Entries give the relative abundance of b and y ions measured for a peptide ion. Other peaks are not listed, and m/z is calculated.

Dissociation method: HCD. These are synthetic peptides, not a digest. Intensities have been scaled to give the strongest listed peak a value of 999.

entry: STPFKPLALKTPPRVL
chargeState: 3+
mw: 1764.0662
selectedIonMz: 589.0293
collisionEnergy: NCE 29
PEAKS
132.102 <155> [y1], 189.087 <344> [b2],
291.192 <189> [y5 2+], 341.716 <69> [y6 2+],
405.763 <52> [y7 2+], 484.324 <103> [y4],
561.303 <52> [b5], 581.377 <723> [y5],
592.856 <52> [b11 2+], 602.892 <276> [y11 2+],
666.940 <241> [y12 2+], 682.425 <482> [y6],
740.474 <172> [y13 2+], 771.440 <34> [b7],
789.000 <999> [y14 2+], 810.520 <103> [y7],
842.477 <17> [b8], 923.604 <34> [y8],
955.561 <52> [b9], 1204.778 <103> [y11]
//

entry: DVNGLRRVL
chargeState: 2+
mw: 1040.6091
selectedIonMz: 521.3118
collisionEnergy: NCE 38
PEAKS
132.102 <70> [y1], 215.103 <250> [b2],
231.170 <20> [y2], 272.190 <10> [y4 2+],
329.146 <40> [b3], 357.243 <60> [y6 2+],
386.167 <50> [b4], 387.271 <100> [y3],
406.230 <230> [b7 2+], 414.264 <90> [y7 2+],
455.764 <60> [b8 2+], 463.798 <999> [y8 2+],
655.352 <30> [b6], 713.478 <10> [y6],
827.521 <30> [y7]
//

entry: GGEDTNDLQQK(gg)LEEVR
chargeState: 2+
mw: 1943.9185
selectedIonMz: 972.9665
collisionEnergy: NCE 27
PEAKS
115.050 <30> [b2], 175.119 <430> [y1],
244.093 <60> [b3], 274.187 <410> [y2],
359.120 <140> [b4], 403.230 <519> [y3],
460.167 <180> [b5], 532.273 <719> [y4],
574.210 <100> [b6], 628.852 <50> [y9 2+],
645.357 <749> [y5], 686.365 <40> [y10 2+],
689.237 <240> [b7], 743.386 <140> [y11 2+],
793.910 <350> [y12 2+], 802.321 <220> [b8],
851.424 <250> [y13 2+], 887.495 <749> [y6],
915.945 <719> [y14 2+], 930.380 <170> [b9],
944.456 <240> [y15 2+], 1015.553 <989> [y7],
1058.438 <140> [b10], 1143.612 <999> [y8],
1256.696 <559> [y9], 1300.576 <220> [b11],
1371.723 <410> [y10], 1413.661 <120> [b12],
1485.766 <260> [y11], 1542.703 <100> [b13],
1586.813 <60> [y12], 1671.746 <70> [b14],
1770.814 <90> [b15]
//

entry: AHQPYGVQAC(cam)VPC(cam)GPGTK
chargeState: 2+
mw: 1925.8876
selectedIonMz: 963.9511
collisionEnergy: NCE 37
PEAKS
147.113 <30> [y1], 209.103 <999> [b2],
248.160 <40> [y2], 337.162 <549> [b3],
402.235 <140> [y4], 459.256 <250> [y5],
619.287 <110> [y6], 716.340 <929> [y7],
753.368 <50> [b7], 815.408 <60> [y8],
881.426 <30> [b8], 975.439 <50> [y9],
1046.476 <70> [y10], 1112.494 <20> [b10],
1174.534 <40> [y11], 1273.603 <20> [y12],
1330.624 <30> [y13], 1590.740 <70> [y15]
//

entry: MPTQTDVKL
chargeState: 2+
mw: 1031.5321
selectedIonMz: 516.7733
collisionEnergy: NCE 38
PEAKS
132.102 <223> [y1], 229.101 <184> [b2],
260.197 <999> [y2], 330.148 <250> [b3],
359.265 <526> [y3], 451.253 <289> [y8 2+],
458.207 <79> [b4], 474.292 <158> [y4],
559.254 <53> [b5], 575.340 <368> [y5],
674.281 <526> [b6], 703.398 <210> [y6],
773.350 <39> [b7], 804.446 <710> [y7],
901.499 <473> [y8]
//

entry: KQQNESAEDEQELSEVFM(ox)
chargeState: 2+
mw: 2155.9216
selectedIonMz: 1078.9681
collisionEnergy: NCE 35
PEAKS
166.053 <599> [y1], 257.161 <30> [b2],
313.122 <999> [y2], 385.219 <50> [b3],
412.190 <80> [y3], 499.262 <40> [b4],
515.725 <30> [b9 2+], 541.233 <10> [y4],
580.247 <50> [b10 2+], 628.305 <90> [b5],
644.276 <50> [b11 2+], 708.797 <110> [b12 2+],
715.337 <60> [b6], 741.349 <10> [y6],
765.339 <10> [b13 2+], 786.374 <80> [b7],
870.391 <10> [y7], 915.417 <120> [b8],
1030.444 <120> [b9], 1159.486 <80> [b10],
1287.545 <30> [b11], 1416.587 <30> [b12]
//

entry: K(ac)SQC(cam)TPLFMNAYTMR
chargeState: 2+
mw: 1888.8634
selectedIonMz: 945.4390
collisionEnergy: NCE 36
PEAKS
175.119 <120> [y1], 258.145 <180> [b2],
386.203 <180> [b3], 407.207 <40> [y3],
641.308 <30> [y5], 755.350 <50> [y6],
886.391 <180> [y7], 1033.459 <190> [y8],
1146.543 <40> [y9], 1243.596 <999> [y10],
1344.644 <130> [y11], 1504.675 <170> [y12]
//

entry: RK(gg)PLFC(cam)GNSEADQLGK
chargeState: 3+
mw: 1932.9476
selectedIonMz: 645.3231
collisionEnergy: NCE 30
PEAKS
147.113 <250> [y1], 204.134 <410> [y2],
305.195 <130> [b4 2+], 317.218 <200> [y3],
378.729 <310> [b5 2+], 399.246 <250> [b2],
445.277 <190> [y4], 458.745 <340> [b6 2+],
487.255 <120> [b7 2+], 544.277 <220> [b8 2+],
560.304 <240> [y5], 587.793 <280> [b9 2+],
589.759 <100> [y11 2+], 609.383 <779> [b4],
631.341 <649> [y6], 745.346 <120> [b12 2+],
756.452 <999> [b5], 760.384 <480> [y7],
847.416 <739> [y8], 916.482 <190> [b6],
961.458 <240> [y9], 973.504 <250> [b7],
1018.480 <639> [y10], 1087.547 <110> [b8],
1178.511 <290> [y11]
//

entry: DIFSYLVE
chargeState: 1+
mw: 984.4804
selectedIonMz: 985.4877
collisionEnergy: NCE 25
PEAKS
229.118 <179> [b2], 247.129 <115> [y2],
360.213 <77> [y3], 376.187 <166> [b3],
463.219 <218> [b4], 523.276 <64> [y4],
610.308 <154> [y5], 626.282 <628> [b5],
739.366 <999> [b6], 838.435 <320> [b7]
//

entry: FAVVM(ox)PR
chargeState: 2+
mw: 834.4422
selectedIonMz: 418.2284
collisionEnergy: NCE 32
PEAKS
175.119 <62> [y1], 219.113 <796> [b2],
259.641 <62> [y4 2+], 272.172 <265> [y2],
309.176 <16> [y5 2+], 318.181 <62> [b3],
419.207 <359> [y3], 518.276 <890> [y4],
617.344 <999> [y5], 688.381 <609> [y6]
//

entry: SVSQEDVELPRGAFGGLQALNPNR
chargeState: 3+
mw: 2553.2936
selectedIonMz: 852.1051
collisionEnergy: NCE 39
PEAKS
175.119 <629> [y1], 187.108 <999> [b2],
274.140 <110> [b3], 289.162 <30> [y2],
386.215 <659> [y3], 500.258 <430> [y4],
531.241 <60> [b5], 613.342 <310> [y5],
684.379 <420> [y6], 735.900 <40> [y14 2+],
784.426 <500> [y15 2+], 812.437 <270> [y7],
840.968 <549> [y16 2+], 905.490 <440> [y17 2+],
925.521 <50> [y8], 955.024 <589> [y18 2+],
982.543 <100> [y9], 1012.537 <370> [y19 2+],
1039.564 <260> [y10], 1077.059 <310> [y20 2+],
1133.577 <40> [b22 2+], 1141.088 <40> [y21 2+],
1184.604 <290> [y22 2+], 1186.633 <170> [y11],
1240.617 <20> [b11], 1257.670 <100> [y12],
1314.691 <310> [y13]
//

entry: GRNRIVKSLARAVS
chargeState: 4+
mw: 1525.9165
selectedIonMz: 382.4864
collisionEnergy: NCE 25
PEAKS
106.050 <360> [y1], 242.641 <40> [b4 2+],
299.183 <50> [b5 2+], 304.523 <100> [b8 3+],
342.217 <80> [b9 3+], 348.717 <120> [b6 2+],
412.764 <589> [b7 2+], 417.930 <210> [b11 3+],
441.609 <410> [b12 3+], 456.280 <60> [b8 2+],
474.632 <999> [b13 3+], 503.294 <490> [y5],
616.378 <100> [y6], 703.410 <60> [y7]
//